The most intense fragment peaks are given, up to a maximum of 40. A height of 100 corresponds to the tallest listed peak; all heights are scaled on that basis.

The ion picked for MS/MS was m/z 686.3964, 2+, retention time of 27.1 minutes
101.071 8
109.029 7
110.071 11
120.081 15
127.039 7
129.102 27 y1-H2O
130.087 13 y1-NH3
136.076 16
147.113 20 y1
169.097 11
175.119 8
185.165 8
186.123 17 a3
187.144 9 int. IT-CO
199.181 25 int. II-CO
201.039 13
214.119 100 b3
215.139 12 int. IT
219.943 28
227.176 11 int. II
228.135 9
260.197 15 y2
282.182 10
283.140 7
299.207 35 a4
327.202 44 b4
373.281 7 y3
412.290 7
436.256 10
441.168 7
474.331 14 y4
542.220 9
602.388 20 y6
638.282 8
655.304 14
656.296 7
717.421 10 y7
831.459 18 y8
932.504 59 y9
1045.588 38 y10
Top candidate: GGVIITNDGATILK
Confidence: 0.99
Modified residues: none
Molecular formula: C60H106N16O20
Theoretical neutral mass: 1370.7769 Da
Precursor error: +1.0 ppm
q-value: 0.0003
Protein match: T-complex protein 1 subunit delta (PF3D7_1357800, C0H5I7)
Residues: 55-68
Neutral mass: 1370.778 Da
Order taken from the database: G1-V3, G9-A10

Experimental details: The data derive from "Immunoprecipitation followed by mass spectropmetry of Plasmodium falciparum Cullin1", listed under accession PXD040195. The biological source of the sample is Plasmodium falciparum 3D7. Conditions of this sample: material: parasite lysate (asexual erythrocytic stages); genotype: GFP-expressing control; treatment: GFP-Trap immunoprecipitation; time: asynchronous culture; medium: RPMI 1640-albumax with human erythrocytes; extract: GFP-Trap eluate, in-gel tryptic digest. The peptides result from digestion with trypsin. MS instrument: Q Exactive HF | fragmentation: HCD.